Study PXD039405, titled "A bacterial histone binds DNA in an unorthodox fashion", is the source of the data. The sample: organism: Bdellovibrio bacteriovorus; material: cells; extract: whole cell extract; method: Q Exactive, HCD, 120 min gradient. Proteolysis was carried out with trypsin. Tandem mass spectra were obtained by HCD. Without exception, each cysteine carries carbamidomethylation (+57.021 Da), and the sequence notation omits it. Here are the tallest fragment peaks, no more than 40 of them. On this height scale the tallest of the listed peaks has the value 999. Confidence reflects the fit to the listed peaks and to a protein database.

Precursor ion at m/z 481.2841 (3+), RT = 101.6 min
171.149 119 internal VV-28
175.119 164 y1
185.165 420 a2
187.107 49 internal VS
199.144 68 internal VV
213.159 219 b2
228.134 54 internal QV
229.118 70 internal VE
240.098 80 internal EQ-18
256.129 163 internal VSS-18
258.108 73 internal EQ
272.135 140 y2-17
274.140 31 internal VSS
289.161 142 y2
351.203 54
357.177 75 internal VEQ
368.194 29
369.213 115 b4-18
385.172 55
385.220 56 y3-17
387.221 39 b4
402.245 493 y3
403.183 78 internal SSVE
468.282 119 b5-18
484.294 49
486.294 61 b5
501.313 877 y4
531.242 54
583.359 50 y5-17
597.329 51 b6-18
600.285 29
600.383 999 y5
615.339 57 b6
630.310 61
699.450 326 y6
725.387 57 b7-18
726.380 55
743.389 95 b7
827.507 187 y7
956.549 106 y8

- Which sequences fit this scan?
  IVSSVEQVVVLNR
Match confidence: 99%
Alternative assignments: none close

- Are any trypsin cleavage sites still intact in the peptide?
  Count: 0.